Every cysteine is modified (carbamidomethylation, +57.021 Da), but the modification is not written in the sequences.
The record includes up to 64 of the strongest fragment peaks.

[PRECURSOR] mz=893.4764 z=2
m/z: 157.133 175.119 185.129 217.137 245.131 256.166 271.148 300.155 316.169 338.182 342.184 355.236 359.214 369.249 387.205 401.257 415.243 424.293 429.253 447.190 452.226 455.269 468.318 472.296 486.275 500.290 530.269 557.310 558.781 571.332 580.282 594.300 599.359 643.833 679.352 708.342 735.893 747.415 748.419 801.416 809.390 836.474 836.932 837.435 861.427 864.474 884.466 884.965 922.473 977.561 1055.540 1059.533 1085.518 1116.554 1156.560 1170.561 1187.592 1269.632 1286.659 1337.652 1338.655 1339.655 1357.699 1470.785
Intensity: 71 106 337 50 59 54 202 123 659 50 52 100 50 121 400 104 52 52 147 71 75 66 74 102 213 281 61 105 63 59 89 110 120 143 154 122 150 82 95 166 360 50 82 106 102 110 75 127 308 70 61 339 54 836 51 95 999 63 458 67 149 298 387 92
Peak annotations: 157.133 -> a2, 175.119 -> y1, 185.129 -> b2, 217.137 -> int ML-CO, 245.131 -> int ML, 316.169 -> b3, 338.182 -> y2, 355.236 -> int LAVA, 387.205 -> int AMLA, 401.257 -> a4, 429.253 -> b4, 452.226 -> y3, 472.296 -> a5, 500.290 -> b5, 530.269 -> y8²⁺, 558.781 -> y9²⁺, 580.282 -> y4, 594.300 -> y10²⁺, 599.359 -> b6, 643.833 -> y11²⁺, 679.352 -> y12²⁺, 708.342 -> y5, 735.893 -> y13²⁺, 801.416 -> y14²⁺, 809.390 -> y6, 836.932 -> y15²⁺, 837.435 -> y15²⁺ M+1, 864.474 -> b9, 884.466 -> precursor-H2O²⁺, 884.965 -> precursor-NH3²⁺, 922.473 -> y7, 977.561 -> b10, 1059.533 -> y8, 1116.554 -> y9, 1170.561 -> y10-NH3, 1187.592 -> y10, 1269.632 -> y11-NH3, 1286.659 -> y11, 1357.699 -> y12, 1470.785 -> y13
Interpretation: IAMLAVAGHLTQQNYR
ID confidence: 99%
Modified residues: none | Chemical formula: C78H128N24O22S | Theoretical neutral mass: 1784.9356 Da | Precursor mass error: +1.5 ppm | Intensity explained: 78% | Backbone bonds with an ion: 15 of 15 | Source protein: Light harvesting complex protein (LHCP6, D7FNP8) | Taxon: Ectocarpus siliculosus | Observed mass: 1784.938 Da | Residues the ladder does not order: none
Looks chimeric with: LGEM[Oxidation]PADSGYPAYLGAR, charge 2, m/z 892.42; its peaks: 300.155 -> b3, 447.190 -> b4, 747.415 -> y7, 1337.652 -> y13

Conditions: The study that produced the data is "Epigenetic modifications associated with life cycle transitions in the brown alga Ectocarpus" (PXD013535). Organism(s): Ectocarpus siliculosus. Experimental condition: strain: Ec32; material: histones from isolated nuclei; extract: acid-extracted histones, SDS-PAGE gel band, protease digest. The peptides result from digestion with trypsin. The peptide ions were fragmented by HCD; the mass spectrometer was Q Exactive HF-X.